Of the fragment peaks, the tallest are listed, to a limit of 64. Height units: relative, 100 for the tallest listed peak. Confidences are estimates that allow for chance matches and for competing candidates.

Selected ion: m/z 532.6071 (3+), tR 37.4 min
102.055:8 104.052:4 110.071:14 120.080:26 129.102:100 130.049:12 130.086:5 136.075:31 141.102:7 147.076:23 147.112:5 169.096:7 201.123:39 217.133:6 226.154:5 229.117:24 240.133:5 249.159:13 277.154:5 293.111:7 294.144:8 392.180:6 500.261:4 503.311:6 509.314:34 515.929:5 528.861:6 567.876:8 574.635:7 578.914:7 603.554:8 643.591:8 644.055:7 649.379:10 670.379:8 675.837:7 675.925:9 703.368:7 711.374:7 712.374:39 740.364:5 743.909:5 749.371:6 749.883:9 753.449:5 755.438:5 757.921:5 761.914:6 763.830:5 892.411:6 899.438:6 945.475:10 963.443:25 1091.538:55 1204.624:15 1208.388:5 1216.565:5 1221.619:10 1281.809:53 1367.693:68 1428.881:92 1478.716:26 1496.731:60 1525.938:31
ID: VEYIKADKNGPSFQ
P(correct): 99%
Explained intensity: 44%; Backbone bonds with an ion: 8 of 13; From protein: Vacuolar protein sorting 13 homolog C (VPS13C, E1BPX1); Residues: 993-1006; Taxon: Bos taurus; Measured neutral mass: 1594.799 Da
Peak assignments: 1367.693 is y12+ | 1496.731 is y13+ | 1091.538 is y10+ | 201.123 is a2+ | 136.075 is imm(Y) | 1478.716 is y13-H2O+ | 120.080 is imm(F) | 963.443 is y9+ | 229.117 is b2+ | 147.076 is y1+ | 1204.624 is y11+ | 249.159 is YI-CO internal | 130.049 is y1-NH3+ | 102.055 is imm(E) | 294.144 is y2+ | 293.111 is EY internal | 675.837 is y12-NH3++ | 892.411 is y8+ | 392.180 is b3+ | 277.154 is YI internal

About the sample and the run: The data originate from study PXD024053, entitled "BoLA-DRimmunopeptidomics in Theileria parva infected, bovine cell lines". Derived from Bos taurus. Digestion: none; peptides measured without protease treatment.